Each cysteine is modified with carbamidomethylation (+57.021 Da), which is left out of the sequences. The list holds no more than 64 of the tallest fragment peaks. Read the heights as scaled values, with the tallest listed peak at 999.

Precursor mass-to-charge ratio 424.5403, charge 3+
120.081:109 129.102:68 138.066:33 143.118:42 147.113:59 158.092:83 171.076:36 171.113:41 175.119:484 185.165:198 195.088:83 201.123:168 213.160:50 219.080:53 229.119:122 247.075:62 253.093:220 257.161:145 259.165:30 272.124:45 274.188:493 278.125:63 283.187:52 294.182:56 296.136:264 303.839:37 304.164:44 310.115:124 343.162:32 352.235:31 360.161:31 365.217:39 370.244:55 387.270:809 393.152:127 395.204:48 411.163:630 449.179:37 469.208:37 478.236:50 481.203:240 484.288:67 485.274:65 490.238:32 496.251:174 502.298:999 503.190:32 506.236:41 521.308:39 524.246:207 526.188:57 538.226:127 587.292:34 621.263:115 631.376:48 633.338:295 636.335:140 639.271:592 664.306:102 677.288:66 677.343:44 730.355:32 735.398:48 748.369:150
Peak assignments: y1 at 175.119; y2 at 274.188; y3 at 387.270; y4 at 502.298; y5 at 633.338; y6 at 748.369; b3 at 296.136; b4 at 411.163; b5 at 524.246; b6 at 639.271; y1-NH3 at 158.092; y2-NH3 at 257.161; y3-NH3 at 370.244; y4-H2O at 484.288; y4-NH3 at 485.274; y6-H2O at 730.355; b3-H2O at 278.125; b4-H2O at 393.152; b5-H2O at 506.236; b6-H2O at 621.263; a5 at 496.251; int. LV-CO at 185.165; int. GH at 195.088; int. DI-CO at 201.123; int. LV at 213.160; int. DM-CO at 219.080; int. DI at 229.119; int. DM at 247.075; int. HD at 253.093; int. GHD at 310.115; int. IDM at 360.161; int. HDID at 481.203
Potential peptides:
1. TGHDIDMDLVR: 0.99
PTMs: none; Precursor mass error: +1.2 ppm; Bond coverage: 8 of 10; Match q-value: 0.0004; Peptide ends: one end was not made by the enzyme; Order not shown by the fragments: T1-H3

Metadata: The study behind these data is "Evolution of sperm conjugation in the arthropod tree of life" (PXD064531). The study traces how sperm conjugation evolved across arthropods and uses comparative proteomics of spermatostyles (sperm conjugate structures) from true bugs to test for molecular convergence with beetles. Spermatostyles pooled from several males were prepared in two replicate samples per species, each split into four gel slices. Sample conditions: organism: Cuerna striata; material: spermatostyles (pooled from several males); extract: SDS-PAGE gel slice, in-gel tryptic digest; fraction: gel slice 2. Digested with trypsin. Acquisition was done on Orbitrap Fusion Lumos.